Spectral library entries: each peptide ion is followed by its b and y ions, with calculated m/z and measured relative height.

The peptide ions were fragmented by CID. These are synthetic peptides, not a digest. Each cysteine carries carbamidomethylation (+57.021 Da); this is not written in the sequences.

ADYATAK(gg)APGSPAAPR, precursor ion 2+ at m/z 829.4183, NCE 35
272.172 [5] y2
343.209 [2] y3
350.135 [2] b3
412.225 [1] y9 2+
421.172 [2] b4
511.299 [26] y5
522.219 [4] b5
533.294 [2] y10 2+
568.812 [1] y11 2+
593.257 [12] b6
598.331 [4] y6
619.336 [5] y12 2+
655.352 [11] y7
736.386 [12] y14 2+
752.405 [100] y8
793.900 [1] y15 2+
823.442 [18] y9
835.394 [2] b7
906.432 [35] b8
1003.484 [1] b9
1060.506 [2] b10
1065.580 [18] y10
1136.617 [9] y11
1147.538 [12] b11
1237.665 [4] y12
1315.628 [3] b13
1386.665 [8] b14

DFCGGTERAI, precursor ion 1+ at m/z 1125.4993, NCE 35
359.240 [3] y3
646.352 [1] y6
703.373 [3] y7
863.404 [2] y8
923.368 [9] b8
994.405 [4] b9
1010.472 [100] y9

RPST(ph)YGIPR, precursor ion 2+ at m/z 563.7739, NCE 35
175.119 [7] y1
254.161 [100] b2
272.172 [59] y2
303.174 [1] y5 2+
341.193 [3] b3
343.139 [1] b5 2+
385.256 [8] y3
393.681 [1] y6 2+
428.192 [2] b7 2+
437.197 [2] y7 2+
442.277 [32] y4
476.718 [2] b8 2+
485.723 [5] y8 2+
522.207 [6] b4
605.341 [52] y5
685.271 [1] b5
742.292 [5] b6
786.355 [10] y6
855.376 [40] b7
873.387 [56] y7
952.429 [4] b8
970.439 [3] y8

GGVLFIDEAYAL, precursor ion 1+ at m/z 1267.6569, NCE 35
474.271 [1] b5
587.355 [3] b6
702.382 [2] b7
794.393 [1] y7
831.425 [4] b8
902.462 [27] b9
941.461 [2] y8
1065.525 [72] b10
1136.562 [100] b11

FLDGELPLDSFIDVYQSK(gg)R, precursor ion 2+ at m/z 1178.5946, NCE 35
376.187 [2] b3
417.257 [2] y2
504.289 [9] y3
562.251 [8] b5
632.347 [12] y4
675.335 [15] b6
772.388 [2] b7
795.411 [45] y5
841.431 [22] y13 2+
885.472 [3] b8
894.479 [27] y6
897.973 [7] y14 2+
962.494 [1] y15 2+
991.005 [23] y16 2+
1000.499 [9] b9
1009.506 [43] y7
1048.518 [10] y17 2+
1087.531 [4] b10
1105.060 [2] y18 2+
1122.590 [22] y8
1234.599 [5] b11
1269.659 [12] y9
1347.683 [6] b12
1356.691 [38] y10
1462.710 [5] b13
1471.718 [17] y11
1561.778 [6] b14
1584.802 [4] y12
1681.854 [100] y13
1724.842 [2] b15
1794.938 [7] y14
1852.900 [2] b16